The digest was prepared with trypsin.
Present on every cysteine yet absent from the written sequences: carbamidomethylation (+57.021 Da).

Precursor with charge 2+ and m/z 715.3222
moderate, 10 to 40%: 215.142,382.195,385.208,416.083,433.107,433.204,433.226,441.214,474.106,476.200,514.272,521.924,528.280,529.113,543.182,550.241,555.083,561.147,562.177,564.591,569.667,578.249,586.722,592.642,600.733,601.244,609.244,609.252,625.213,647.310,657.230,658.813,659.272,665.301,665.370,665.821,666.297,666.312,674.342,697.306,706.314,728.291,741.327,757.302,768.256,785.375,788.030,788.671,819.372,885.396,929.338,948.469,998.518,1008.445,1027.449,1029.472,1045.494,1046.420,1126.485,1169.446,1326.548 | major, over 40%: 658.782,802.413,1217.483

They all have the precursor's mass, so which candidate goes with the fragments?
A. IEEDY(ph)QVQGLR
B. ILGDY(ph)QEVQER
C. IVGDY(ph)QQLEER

The answer is IVGDY(ph)QQLEER, option C. The b and y ions that match come to 1 for A, 2 for B and 8 for C.

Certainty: very high
Peak labels: 433.20 y3; 674.34 y5; 802.41 y6; 1217.48 y9; 609.24 y9(2+); 658.78 y10(2+); 385.21 b4; 1126.49 b9; 528.28 y4-18; 785.38 y6-17; 600.73 y9-17(2+); 706.31 precursor-18(2+); 416.08 int GDY(ph)